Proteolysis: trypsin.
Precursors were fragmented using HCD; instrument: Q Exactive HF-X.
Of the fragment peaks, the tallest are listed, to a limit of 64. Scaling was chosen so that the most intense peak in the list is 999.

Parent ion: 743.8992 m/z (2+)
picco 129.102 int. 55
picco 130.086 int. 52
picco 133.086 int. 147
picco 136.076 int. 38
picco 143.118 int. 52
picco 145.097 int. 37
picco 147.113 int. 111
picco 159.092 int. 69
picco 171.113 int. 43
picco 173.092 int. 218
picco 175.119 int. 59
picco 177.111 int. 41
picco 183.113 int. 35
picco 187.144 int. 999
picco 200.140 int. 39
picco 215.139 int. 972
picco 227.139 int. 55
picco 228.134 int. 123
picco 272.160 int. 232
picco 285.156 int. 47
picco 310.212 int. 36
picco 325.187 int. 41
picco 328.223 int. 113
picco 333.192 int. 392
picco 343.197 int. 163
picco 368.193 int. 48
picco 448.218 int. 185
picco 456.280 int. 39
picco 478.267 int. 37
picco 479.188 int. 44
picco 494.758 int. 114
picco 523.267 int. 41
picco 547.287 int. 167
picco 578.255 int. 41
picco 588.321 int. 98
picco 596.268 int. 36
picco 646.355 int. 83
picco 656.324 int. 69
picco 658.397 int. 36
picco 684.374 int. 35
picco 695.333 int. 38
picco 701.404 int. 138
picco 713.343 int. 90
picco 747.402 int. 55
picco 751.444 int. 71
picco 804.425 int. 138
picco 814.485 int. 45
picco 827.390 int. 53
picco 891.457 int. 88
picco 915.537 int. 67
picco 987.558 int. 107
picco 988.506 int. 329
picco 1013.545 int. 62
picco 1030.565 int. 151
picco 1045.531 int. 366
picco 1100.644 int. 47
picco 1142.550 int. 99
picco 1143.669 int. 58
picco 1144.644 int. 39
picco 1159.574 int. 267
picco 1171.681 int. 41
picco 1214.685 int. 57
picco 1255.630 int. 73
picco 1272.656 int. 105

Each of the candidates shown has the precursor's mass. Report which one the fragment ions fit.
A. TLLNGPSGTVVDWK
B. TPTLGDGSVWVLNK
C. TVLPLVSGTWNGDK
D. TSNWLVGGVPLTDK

Option: A; peptide: TLLNGPSGTVVDWK. Match counts for b and y ions: 16 for A, 1 for B, 1 for C and 1 for D.

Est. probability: 0.99
Ion assignments: y1-H2O 129.102, y1-NH3 130.086, y1 147.113, imm(W) 159.092, a2 187.144, int. LN-CO 200.140, b2 215.139, int. LN 228.134, int. LNG 285.156, b3-H2O 310.212, b3 328.223, y2 333.192, y3 448.218, y9^2 494.758, y10^2 523.267, y4 547.287, y5 646.355, y13-H2O^2 684.374, y6 747.402, y7 804.425, y8 891.457, y9 988.506, y10 1045.531, y11-NH3 1142.550, y11 1159.574, y12-NH3 1255.630, y12 1272.656